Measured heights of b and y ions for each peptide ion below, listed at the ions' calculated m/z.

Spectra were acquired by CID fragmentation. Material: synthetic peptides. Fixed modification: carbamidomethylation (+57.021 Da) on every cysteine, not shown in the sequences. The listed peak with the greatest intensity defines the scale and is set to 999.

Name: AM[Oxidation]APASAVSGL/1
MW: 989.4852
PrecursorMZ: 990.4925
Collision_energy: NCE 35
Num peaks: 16
276.155 1 y(3)
290.117 6 b(3)
375.224 4 y(4)
387.170 24 b(4)
446.261 15 y(5)
458.207 134 b(5)
533.293 54 y(6)
545.239 108 b(6)
604.330 11 y(7)
616.276 355 b(7)
701.383 868 y(8)
715.344 999 b(8)
772.420 508 y(9)
802.376 467 b(9)
859.398 328 b(10)
919.455 12 y(10)

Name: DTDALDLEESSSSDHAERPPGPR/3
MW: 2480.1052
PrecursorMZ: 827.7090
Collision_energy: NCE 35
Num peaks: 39
272.172 17 y(2)
329.193 1 y(3)
332.109 253 b(3)
340.204 90 y(6)++
403.146 366 b(4)
404.725 37 y(7)++
426.246 3 y(4)
440.243 64 y(8)++
508.773 402 y(9)++
516.230 379 b(5)
523.299 102 y(5)
566.286 77 y(10)++
609.802 182 y(11)++
631.257 280 b(6)
653.318 271 y(12)++
679.400 74 y(6)
696.834 548 y(13)++
740.350 999 y(14)++
744.341 373 b(7)
801.824 32 b(15)++
808.442 32 y(7)
837.342 15 b(16)++
873.384 171 b(8)
879.480 8 y(8)
901.864 7 b(17)++
1002.426 130 b(9)
1016.538 110 y(9)
1028.441 12 b(19)++
1076.967 133 b(20)++
1089.458 76 b(10)
1105.478 11 b(21)++
1131.565 3 y(10)
1176.490 15 b(11)
1183.546 8 y(22)++
1263.522 20 b(12)
1305.629 5 y(12)
1602.640 15 b(15)
1673.677 5 b(16)
1802.720 13 b(17)

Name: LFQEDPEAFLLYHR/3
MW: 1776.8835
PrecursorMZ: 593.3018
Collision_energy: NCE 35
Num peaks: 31
175.119 2 y(1)
238.124 1 y(3)++
261.160 93 b(2)
294.666 3 y(4)++
312.178 5 y(2)
389.218 30 b(3)
424.742 2 y(6)++
460.261 5 y(7)++
475.241 20 y(3)
518.261 11 b(4)
524.782 3 y(8)++
573.309 87 y(9)++
588.325 10 y(4)
630.822 84 y(10)++
633.288 12 b(5)
695.344 298 y(11)++
701.409 6 y(5)
759.373 999 y(12)++
802.393 6 b(13)++
832.907 105 y(13)++
848.478 3 y(6)
859.383 2 b(7)
919.515 2 y(7)
930.420 8 b(8)
1048.557 1 y(8)
1077.489 7 b(9)
1145.610 13 y(9)
1190.573 3 b(10)
1260.637 1 y(10)
1303.657 1 b(11)
1389.680 1 y(11)